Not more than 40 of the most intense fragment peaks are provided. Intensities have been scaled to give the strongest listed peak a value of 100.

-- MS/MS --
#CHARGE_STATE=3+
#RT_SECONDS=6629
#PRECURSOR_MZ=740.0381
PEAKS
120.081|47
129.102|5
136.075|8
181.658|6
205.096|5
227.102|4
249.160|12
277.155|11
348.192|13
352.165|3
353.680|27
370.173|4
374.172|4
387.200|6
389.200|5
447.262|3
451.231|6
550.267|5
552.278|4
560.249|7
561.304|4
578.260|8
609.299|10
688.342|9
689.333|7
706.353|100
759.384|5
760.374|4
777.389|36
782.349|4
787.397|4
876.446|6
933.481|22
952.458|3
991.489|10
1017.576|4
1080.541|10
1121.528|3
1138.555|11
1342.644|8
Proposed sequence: LYAVNPEFGFFGVAPGTNW(kyn)K
Match probability: 0.90
Other candidates: none found
Monoisotopic mass: 2217.0895 Da | Error: +1.3 ppm | Bond coverage: 14 of 19 | From protein: Phosphoenolpyruvate carboxykinase [GTP] (pckG, P9WIH3) | Protein positions: 308-327 | Measured neutral mass: 2217.092 Da
Peak labels:
120.081,immonium F
129.102,y1-H2O
136.075,immonium Y
205.096,internal FG
227.102,internal PE
249.160,a2
277.155,b2
348.192,b3
352.165,internal FGF
353.680,y6²⁺
370.173,internal PGTN
374.172,internal PEF
389.200,y7²⁺
447.262,b4
451.231,y3
552.278,y4
560.249,internal PGTNW(kyn)
561.304,b5
578.260,internal PEFGF
609.299,y5
688.342,y6-H2O
689.333,y6-NH3
706.353,y6
759.384,y7-H2O
777.389,y7
787.397,b7
933.481,y9
991.489,b9
1080.541,y10
1121.528,b10-NH3
1138.555,b10
1342.644,b12

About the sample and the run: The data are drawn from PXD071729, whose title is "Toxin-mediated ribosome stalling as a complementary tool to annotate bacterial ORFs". The sample is from Mycobacterium tuberculosis H37Rv. Protease used: trypsin. Data acquired on Orbitrap Eclipse.